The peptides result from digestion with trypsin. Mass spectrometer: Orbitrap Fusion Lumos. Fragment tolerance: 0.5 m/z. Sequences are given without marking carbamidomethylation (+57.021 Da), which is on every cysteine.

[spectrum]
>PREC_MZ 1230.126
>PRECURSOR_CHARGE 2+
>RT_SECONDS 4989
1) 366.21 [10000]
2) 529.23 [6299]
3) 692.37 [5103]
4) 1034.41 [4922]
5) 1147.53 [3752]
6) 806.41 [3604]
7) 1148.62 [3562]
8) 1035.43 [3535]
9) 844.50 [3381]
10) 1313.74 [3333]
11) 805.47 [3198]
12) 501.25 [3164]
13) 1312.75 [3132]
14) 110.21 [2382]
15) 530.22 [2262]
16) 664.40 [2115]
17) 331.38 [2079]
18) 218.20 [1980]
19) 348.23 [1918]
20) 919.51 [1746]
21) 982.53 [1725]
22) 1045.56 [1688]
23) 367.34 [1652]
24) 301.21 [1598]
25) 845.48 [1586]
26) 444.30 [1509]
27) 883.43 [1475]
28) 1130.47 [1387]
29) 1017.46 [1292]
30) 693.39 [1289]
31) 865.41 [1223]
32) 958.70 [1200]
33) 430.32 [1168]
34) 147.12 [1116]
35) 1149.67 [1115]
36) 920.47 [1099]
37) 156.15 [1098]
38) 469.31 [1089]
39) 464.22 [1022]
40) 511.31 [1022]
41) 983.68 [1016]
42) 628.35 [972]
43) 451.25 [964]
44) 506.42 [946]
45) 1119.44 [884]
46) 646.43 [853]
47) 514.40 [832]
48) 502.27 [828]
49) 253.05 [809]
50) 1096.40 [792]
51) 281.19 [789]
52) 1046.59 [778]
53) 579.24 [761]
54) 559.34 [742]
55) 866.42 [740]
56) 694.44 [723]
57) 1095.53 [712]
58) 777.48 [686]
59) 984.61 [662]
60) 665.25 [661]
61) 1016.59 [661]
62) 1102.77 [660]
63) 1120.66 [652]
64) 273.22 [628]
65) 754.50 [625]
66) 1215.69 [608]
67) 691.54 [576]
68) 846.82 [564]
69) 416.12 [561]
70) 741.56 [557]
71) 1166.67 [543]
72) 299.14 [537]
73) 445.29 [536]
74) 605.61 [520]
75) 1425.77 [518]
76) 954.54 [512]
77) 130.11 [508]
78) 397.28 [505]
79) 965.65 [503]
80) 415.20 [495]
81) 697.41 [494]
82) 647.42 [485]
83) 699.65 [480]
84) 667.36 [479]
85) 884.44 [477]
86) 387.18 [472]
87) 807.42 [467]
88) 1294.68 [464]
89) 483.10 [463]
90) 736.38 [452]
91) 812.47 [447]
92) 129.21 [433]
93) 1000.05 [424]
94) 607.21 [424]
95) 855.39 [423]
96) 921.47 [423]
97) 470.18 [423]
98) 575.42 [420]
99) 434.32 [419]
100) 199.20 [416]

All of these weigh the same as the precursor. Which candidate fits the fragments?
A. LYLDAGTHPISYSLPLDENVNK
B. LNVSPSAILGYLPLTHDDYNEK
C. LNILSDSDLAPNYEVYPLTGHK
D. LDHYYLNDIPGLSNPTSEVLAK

Option D.

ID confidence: 99%
Peak annotations:
- immonium H, 110.21
- y1-18, 129.21
- y1-17, 130.11
- y1, 147.12
- y2, 218.20
- y3, 331.38
- b3-18, 348.23
- b3, 366.21
- b3 M+1, 367.34
- y4, 430.32
- a4, 501.25
- b4-18, 511.31
- b4, 529.23
- b4 M+1, 530.22
- y5, 559.34
- y6-18, 628.35
- y6, 646.43
- a5, 664.40
- b5, 692.37
- b5 M+1, 693.39
- a6, 777.48
- b6, 805.47
- y8, 844.50
- y8 M+1, 845.48
- b7, 919.51
- b7 M+1, 920.47
- y9, 958.70
- b8-18, 1016.59
- b8-17, 1017.46
- b8, 1034.41
- b8 M+1, 1035.43
- y10, 1045.56
- y10 M+1, 1046.59
- b9-17, 1130.47
- b9, 1147.53
- y12, 1215.69
- y13-18, 1294.68
- y13, 1312.75
- y14, 1425.77